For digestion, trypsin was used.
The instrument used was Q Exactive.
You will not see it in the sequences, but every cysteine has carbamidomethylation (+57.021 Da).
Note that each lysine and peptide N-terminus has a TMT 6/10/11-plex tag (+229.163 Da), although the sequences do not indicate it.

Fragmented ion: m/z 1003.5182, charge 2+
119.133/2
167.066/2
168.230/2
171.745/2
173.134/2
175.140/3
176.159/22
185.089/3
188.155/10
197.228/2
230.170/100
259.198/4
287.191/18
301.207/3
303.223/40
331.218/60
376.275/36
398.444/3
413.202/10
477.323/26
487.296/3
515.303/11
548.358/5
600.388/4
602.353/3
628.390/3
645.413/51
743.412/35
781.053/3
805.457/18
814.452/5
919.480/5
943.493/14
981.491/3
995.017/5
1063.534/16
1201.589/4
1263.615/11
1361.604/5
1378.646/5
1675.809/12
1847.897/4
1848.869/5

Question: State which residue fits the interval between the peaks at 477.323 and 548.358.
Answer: The distance between the peaks is 71.035, which fits the residue mass of alanine (A), 71.037.

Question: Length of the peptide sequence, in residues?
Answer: 15 amino acid residues.

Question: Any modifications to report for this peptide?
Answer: None to report.

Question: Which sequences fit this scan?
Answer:
- TPSLDAEGSNCPATK (prob. 0.99)

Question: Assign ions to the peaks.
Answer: tag ion 230.170 | a1 303.223 | b1 331.218 | y1 376.275 | internal PSLD 413.202 | y2 477.323 | b3 515.303 | y3 548.358 | a4 600.388 | b4 628.390 | y4 645.413 | b5 743.412 | b6 814.452 | y6 919.480 | b7 943.493 | y8 1063.534 | b10 1201.589 | y10 1263.615 | b11 1361.604 | y11 1378.646 | y14 1675.809

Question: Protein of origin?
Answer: Agrin (AGRN, O00468), residues 1118 to 1132.

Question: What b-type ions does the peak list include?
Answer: b1, b3, b4, b5, b6, b7, b10 and b11.

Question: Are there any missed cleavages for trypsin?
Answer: None present.